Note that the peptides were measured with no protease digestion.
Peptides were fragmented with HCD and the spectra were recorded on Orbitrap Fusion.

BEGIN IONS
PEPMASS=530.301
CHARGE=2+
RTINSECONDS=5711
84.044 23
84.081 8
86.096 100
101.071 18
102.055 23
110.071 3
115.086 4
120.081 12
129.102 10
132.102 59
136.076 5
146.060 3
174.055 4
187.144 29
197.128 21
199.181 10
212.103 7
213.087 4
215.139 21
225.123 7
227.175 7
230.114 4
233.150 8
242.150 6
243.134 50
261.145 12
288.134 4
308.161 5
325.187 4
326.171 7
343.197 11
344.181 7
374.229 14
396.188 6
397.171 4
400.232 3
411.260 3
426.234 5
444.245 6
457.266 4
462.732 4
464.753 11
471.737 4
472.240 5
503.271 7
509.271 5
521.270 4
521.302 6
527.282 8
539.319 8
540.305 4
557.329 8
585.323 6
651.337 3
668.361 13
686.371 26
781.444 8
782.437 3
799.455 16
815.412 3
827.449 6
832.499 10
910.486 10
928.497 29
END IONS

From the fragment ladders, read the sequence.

The neutral mass calculated from the precursor m/z 530.301 and charge 2+ is 1058.587 Da.

Here is the y series, read from the C-terminus and starting from water plus a proton (19.018):
y1 132.102: +113.084 = L/I
y2 261.145: +129.043 = E
y3 374.229: +113.084 = L/I
y4 503.271: +129.042 = E
The gap from the last y ion to the whole peptide (MH+) is 556.32, which corresponds to a gap, not read here

b series, N-terminal residue first, counted from a proton (1.007):
b2 215.139: +214.132 = perhaps L/I + T (order unknown)
b3 343.197: +128.058 = Q
b4 444.245: +101.048 = T
b5 557.329: +113.084 = L/I
b6 686.371: +129.042 = E
b7 799.455: +113.084 = L/I
b8 928.497: +129.042 = E
Last b -> MH+ - H2O (whole peptide): 113.09 = L/I

Combined: [gap 214.132]QTLELEL. These steps give only the mass of each gap. L = Leu or Ile.

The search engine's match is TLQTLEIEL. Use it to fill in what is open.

TL weighs 214.132, for the gap of 214.132.
The peptide's calculated mass is 1058.586 Da.

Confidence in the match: very high, 99%
Peak assignments:
84.044 imm(E-H2O)
86.096 imm(L/I)
101.071 imm(Q)
102.055 imm(E)
132.102 y1
187.144 a2
197.128 b2-H2O
212.103 int(QT-H2O)
215.139 b2
230.114 int(QT)
242.150 int(LQ)
243.134 y2-H2O
261.145 y2
325.187 b3-H2O
326.171 b3-NH3
343.197 b3
344.181 int(TLE)
374.229 y3
426.234 b4-H2O
444.245 b4
457.266 int(TLEI)
472.240 int(QTLE)
503.271 y4
539.319 b5-H2O
540.305 b5-NH3
557.329 b5
668.361 b6-H2O
686.371 b6
781.444 b7-H2O
782.437 b7-NH3
799.455 b7
827.449 y7-H2O
910.486 b8-H2O
928.497 b8